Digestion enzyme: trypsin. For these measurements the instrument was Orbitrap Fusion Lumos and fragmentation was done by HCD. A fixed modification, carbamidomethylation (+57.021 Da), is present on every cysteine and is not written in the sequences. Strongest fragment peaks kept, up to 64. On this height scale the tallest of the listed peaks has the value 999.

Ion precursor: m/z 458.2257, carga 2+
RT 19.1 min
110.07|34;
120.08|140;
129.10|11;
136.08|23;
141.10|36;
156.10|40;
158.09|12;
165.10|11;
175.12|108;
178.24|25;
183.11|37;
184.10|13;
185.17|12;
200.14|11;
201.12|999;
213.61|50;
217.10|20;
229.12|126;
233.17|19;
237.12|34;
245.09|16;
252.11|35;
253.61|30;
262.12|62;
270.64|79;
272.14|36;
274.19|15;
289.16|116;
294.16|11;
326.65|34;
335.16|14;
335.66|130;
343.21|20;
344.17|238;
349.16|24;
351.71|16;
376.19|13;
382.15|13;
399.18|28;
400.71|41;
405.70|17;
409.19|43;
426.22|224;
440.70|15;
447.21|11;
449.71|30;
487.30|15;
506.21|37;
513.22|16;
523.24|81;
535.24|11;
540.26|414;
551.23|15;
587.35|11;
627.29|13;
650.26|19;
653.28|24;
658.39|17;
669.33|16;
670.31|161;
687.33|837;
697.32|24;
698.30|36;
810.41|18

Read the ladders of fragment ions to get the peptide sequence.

Converting the precursor at m/z 458.2257 (2+) to neutral mass gives 914.437 Da.

y ladder from the C-terminus, baseline water + proton = 19.018:
y1 175.12: +156.10 = R
y2 289.16: +114.04 = N
y3 426.22: +137.06 = H
y4 540.26: +114.04 = N
y5 687.33: +147.07 = F
Last y -> MH+ (whole peptide): 228.11 = a mass that would fit D + L/I, or E + V

b series from the N-terminal end, starting value H+ (1.007):
b2 229.12: +228.11 = a mass that would fit D + L/I, or E + V, or M + P
b3 376.19: +147.07 = F
b5 627.29: +251.10 = a mass that would fit H + N
From the final b ion to the whole peptide (MH+ minus water): 270.14 = a mass that would fit N + R

Together the steps give [228.11 Da]FNHNR, with each open stretch written as its mass.

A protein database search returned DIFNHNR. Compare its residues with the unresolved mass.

228.11: DI, 228.111 by calculation
Calculated mass 914.436 Da; observed 914.437 Da.

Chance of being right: 0.99
Peak assignments: y1 = 175.12; y2 = 289.16; y3 = 426.22; y4 = 540.26; y4 2+ = 270.64; y5 = 687.33; y5 2+ = 344.17; y6 2+ = 400.71; b2 = 229.12; b3 = 376.19; b5 = 627.29; y1-NH3 = 158.09; y2-NH3 = 272.14; y3-NH3 = 409.19; y4-NH3 = 523.24; y4-NH3 2+ = 262.12; y5-NH3 = 670.31; y5-NH3 2+ = 335.66; a2 = 201.12; p-NH3 2+ = 449.71; int. NH = 252.11; int. FNH = 399.18; int. FNHN = 513.22; imm H = 110.07; imm F = 120.08